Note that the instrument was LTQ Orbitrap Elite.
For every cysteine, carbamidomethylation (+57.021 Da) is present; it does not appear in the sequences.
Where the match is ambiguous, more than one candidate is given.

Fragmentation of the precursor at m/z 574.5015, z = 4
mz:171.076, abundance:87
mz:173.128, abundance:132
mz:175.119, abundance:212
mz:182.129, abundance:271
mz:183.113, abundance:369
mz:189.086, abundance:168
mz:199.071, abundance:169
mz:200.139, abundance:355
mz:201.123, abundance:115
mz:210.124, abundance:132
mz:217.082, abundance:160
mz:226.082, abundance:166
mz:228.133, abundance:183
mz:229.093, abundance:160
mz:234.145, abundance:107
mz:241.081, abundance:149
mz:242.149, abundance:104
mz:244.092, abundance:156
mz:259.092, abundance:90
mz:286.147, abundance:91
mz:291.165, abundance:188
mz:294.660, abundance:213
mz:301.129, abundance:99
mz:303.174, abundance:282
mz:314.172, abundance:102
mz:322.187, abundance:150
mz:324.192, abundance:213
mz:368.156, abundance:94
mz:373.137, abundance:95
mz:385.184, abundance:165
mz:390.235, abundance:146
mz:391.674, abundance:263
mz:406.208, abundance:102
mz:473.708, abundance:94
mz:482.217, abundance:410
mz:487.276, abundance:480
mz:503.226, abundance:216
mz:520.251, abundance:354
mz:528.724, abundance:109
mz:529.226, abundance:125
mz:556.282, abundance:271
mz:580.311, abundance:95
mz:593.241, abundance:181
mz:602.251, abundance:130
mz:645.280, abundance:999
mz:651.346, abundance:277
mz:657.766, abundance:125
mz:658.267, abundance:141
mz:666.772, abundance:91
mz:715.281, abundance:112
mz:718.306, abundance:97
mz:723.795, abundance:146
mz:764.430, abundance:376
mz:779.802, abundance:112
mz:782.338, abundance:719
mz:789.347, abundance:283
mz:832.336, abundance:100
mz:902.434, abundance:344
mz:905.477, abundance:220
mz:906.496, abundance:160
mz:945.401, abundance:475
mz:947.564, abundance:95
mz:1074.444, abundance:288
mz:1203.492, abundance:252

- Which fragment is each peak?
  m/z 173.13: internal IS-28
m/z 175.12: y1
m/z 183.11: internal IS-18
m/z 189.09: internal SE-28
m/z 199.07: internal SE-18
m/z 200.14: internal NI-28
m/z 201.12: internal IS
m/z 217.08: internal SE
m/z 226.08: internal EN-18
m/z 228.13: internal NI
m/z 229.09: internal NN
m/z 241.08: internal EE-18
m/z 244.09: internal EN
m/z 259.09: internal EE
m/z 301.13: internal YH
m/z 322.19: y2
m/z 373.14: internal ENE
m/z 391.67: y5^2+
m/z 406.21: b3
m/z 482.22: y3
m/z 503.23: b4-17
m/z 520.25: b4
m/z 528.72: y7-18^2+
m/z 529.23: y7-18^2+ iso1
m/z 593.24: y8-18^2+
m/z 602.25: y8^2+
m/z 645.28: y4
m/z 657.77: y9-18^2+
m/z 658.27: y9-18^2+ iso1
m/z 666.77: y9^2+
m/z 715.28: y10-17^2+
m/z 723.80: y10^2+
m/z 779.80: y11-17^2+
m/z 782.34: y5
m/z 945.40: y6
m/z 1074.44: y7
m/z 1203.49: y8

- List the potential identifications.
  YKNNISENEEEYHYCFR [0.99]

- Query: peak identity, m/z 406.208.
  m/z 406.208 is assigned as b3, that is, the first 3 residues (YKN), charge 1+.